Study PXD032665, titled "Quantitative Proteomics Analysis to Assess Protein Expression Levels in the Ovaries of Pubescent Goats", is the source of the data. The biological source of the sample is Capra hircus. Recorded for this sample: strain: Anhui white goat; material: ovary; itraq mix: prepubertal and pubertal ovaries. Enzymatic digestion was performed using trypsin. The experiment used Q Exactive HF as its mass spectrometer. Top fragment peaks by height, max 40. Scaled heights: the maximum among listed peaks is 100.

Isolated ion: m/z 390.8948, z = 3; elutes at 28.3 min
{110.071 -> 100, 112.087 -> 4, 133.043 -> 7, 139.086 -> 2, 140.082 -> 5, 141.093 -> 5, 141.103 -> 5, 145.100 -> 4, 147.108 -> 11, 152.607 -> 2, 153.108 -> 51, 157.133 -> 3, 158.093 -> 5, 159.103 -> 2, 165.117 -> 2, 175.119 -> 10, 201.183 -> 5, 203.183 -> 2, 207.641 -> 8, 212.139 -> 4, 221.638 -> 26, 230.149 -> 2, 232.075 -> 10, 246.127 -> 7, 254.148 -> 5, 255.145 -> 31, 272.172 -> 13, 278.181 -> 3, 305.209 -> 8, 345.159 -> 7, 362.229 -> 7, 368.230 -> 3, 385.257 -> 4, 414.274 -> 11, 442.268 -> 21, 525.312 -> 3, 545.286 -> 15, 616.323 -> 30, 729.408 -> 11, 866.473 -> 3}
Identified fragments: 175.119 is y1+; 272.172 is y2+; 385.257 is y3+; 545.286 is y4+; 616.323 is y5+; 729.408 is y6+; 442.268 is b1+; 221.638 is b1++; 278.181 is b2++; 158.093 is y1-NH3+; 255.145 is y2-NH3+; 368.230 is y3-NH3+; 414.274 is a1+; 232.075 is internal AC[+57.0215]; 345.159 is internal LAC[+57.0215]; 110.071 is Imm-H; 112.087 is Imm-R-NH3; 133.043 is Imm-C(cam)
Assignment: [+304.2054]-HLAC[+57.0215]LPR [very high, 99%]
Mods: an iTRAQ 8-plex tag on the N-terminus and carbamidomethylation on C4; Molecular formula: C44[13C]7H87N16[15N]O12S; Calculated mass: 1169.6646 Da; Error: -1.7 ppm; Explained intensity: 68%; Cleavages seen: 6 of 6; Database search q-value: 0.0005; Protein: Metalloproteinase inhibitor 1 (TIMP1, A0A452E2H8); Protein positions: 186-192; Organism: Capra hircus; Neutral mass: 1169.663 Da; Order not fixed by the main ion series: none